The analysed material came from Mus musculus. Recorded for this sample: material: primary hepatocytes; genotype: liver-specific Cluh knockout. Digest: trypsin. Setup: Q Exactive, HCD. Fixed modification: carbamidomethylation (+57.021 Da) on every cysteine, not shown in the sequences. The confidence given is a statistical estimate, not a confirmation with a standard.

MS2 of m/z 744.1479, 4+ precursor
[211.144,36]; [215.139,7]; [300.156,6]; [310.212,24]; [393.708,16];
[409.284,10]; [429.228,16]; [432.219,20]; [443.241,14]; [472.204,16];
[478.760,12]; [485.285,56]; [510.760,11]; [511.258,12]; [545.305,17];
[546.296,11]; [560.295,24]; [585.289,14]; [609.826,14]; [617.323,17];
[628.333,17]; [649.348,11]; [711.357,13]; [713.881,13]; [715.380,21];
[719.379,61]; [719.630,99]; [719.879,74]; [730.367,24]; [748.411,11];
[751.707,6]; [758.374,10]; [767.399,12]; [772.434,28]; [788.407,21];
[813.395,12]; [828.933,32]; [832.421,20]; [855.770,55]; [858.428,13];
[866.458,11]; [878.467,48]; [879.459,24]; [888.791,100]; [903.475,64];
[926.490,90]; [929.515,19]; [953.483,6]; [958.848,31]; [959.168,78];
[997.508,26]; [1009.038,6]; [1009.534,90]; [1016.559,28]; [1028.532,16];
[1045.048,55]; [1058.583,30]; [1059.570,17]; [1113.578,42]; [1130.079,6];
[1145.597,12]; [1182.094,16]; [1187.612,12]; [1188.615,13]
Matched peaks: 485.285 [y4] | 730.367 [y6] | 858.428 [y7] | 1028.532 [y9] | 713.881 [y12²⁺] | 828.933 [y14²⁺] | 878.467 [y15²⁺] | 1009.534 [y17²⁺] | 1045.048 [y18²⁺] | 1113.578 [y19²⁺] | 1182.094 [y20²⁺] | 788.407 [y20³⁺] | 855.770 [y22³⁺] | 888.791 [y23³⁺] | 926.490 [y24³⁺] | 958.848 [y25³⁺] | 719.379 [y25⁴⁺] | 310.212 [b3] | 409.284 [b4] | 748.411 [b7] | 443.241 [b8²⁺] | 478.760 [b9²⁺] | 560.295 [b10²⁺] | 609.826 [b11²⁺] | 649.348 [b17³⁺] | 1058.583 [b19²⁺] | 300.156 [y5-NH3²⁺] | 211.144 [int. PL] | 719.630 [y25⁴⁺+i] | 719.879 [y25⁴⁺+2i]
Suggested sequence: VPLVAMHHAYVVTERIEGIQNMPNVR [99%]
Mods: none
Elemental formula: C131H213N39O36S2
Calculated monoisotopic mass: 2972.5477 Da
Share of listed intensity explained: 65%
Backbone bonds with an ion: 16 of 25
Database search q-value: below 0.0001
Source protein: Sarcosine dehydrogenase, mitochondrial (Sardh, Q99LB7)
Taxon: Mus musculus
Measured neutral mass: 2972.562 Da
Order not shown by the fragments: A5-M6, T13-E14, R15-E17, G18-I19, N21-M22, P23-R26
Likely also present: VDQEIMNIIQER/2 at m/z 744.38, with 432.219 [y3] | 472.204 [b4] | 545.305 [y4] | 585.289 [b5] | 772.434 [y6] | 903.475 [y7] | 1016.559 [y8] | 1145.597 [y9]